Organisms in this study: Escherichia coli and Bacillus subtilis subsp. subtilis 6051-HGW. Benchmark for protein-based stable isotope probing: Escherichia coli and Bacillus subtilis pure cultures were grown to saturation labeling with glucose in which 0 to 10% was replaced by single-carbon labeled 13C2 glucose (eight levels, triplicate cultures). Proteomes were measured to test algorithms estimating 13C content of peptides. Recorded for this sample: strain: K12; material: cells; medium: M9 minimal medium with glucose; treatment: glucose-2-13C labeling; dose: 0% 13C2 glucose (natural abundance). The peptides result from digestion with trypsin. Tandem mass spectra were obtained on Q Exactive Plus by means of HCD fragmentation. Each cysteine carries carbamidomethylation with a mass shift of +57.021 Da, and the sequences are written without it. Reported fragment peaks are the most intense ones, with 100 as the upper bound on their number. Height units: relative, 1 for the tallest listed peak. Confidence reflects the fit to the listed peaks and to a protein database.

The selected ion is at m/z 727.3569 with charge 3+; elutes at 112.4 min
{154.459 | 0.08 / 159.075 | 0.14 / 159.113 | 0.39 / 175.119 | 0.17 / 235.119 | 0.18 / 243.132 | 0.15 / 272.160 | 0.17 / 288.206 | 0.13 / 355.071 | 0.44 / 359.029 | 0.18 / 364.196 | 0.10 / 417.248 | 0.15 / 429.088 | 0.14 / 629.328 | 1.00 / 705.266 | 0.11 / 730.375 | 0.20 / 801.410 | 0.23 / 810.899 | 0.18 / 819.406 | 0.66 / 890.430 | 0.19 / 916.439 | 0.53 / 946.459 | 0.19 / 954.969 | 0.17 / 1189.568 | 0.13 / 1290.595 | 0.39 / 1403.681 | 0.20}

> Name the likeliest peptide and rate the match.
TGLEAAPHLTCIDATPDELR (very strong, 99%)

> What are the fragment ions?
159.075 is b2+; 175.119 is y1+; 235.119 is int. PH; 243.132 is int. LE; 272.160 is b3+; 288.206 is y2+; 417.248 is y3+; 629.328 is y5+; 730.375 is y6+; 801.410 is y7+; 810.899 is y14-NH3++; 819.406 is y14++; 890.430 is y16++; 916.439 is y8+; 946.459 is y17-NH3++; 954.969 is y17++; 1189.568 is y10+; 1290.595 is y11+; 1403.681 is y12+

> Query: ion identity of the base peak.
m/z 629.328 is y5+: the last 5 residues (PDELR), charge 1+.